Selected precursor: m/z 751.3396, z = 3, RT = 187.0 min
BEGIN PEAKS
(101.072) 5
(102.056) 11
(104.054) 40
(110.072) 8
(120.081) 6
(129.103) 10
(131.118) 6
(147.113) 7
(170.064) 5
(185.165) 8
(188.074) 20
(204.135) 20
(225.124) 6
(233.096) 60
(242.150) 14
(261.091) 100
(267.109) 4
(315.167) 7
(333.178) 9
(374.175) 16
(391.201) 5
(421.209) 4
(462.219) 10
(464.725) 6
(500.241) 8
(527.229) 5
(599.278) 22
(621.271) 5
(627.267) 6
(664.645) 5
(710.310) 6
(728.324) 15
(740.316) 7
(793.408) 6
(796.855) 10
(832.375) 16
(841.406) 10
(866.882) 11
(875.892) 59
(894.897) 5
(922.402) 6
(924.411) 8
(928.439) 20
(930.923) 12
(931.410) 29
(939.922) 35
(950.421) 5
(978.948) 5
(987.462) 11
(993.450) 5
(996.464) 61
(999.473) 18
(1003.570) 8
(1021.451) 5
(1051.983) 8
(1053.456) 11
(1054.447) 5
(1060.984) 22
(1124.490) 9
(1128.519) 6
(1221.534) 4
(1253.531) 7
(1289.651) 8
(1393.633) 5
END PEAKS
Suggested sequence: MELQSALEEAEASLEHEEGK and a sodium ion in place of a proton (+21.982 Da), position not fixed by the fragments, probability 0.90
Source protein: Myosin-7 (MYH7, P12883) | Position in protein: 1538-1557 | Species: Homo sapiens | Neutral mass: 2250.997 Da
Fragment assignments: 101.07: immonium Q, 102.06: immonium E, 104.05: immonium M, 110.07: immonium H, 129.10: y1-H2O+, 147.11: y1+, 204.14: y2+, 233.10: a2+, 242.15: int LQ, 261.09: b2+, 267.11: int EH, 315.17: y3-H2O+, 333.18: y3+, 374.18: b3+, 421.21: y7++, 462.22: y4+, 464.73: y8++, 500.24: y9++, 599.28: y5+, 664.65: y18+++, 710.31: y6-H2O+, 728.32: y6+, 740.32: y13++, 796.86: y14++, 832.38: y15++, 841.41: y7+, 866.88: y16-H2O++, 875.89: y16++, 928.44: y8+, 930.92: y17-H2O++, 931.41: y17-NH3++, 939.92: y17++, 987.46: y18-H2O++, 996.46: y18++, 999.47: y9+, 1051.98: y19-H2O++, 1053.46: b9+, 1060.98: y19++, 1124.49: b10+, 1128.52: y10+, 1253.53: b11+

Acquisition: Sample source (organism): Homo sapiens. Sample details: run type: pooled QC; method: Q Exactive HF-X, label-free data-dependent acquisition, unfractionated. Digestion protease: trypsin. The fragmentation method was HCD.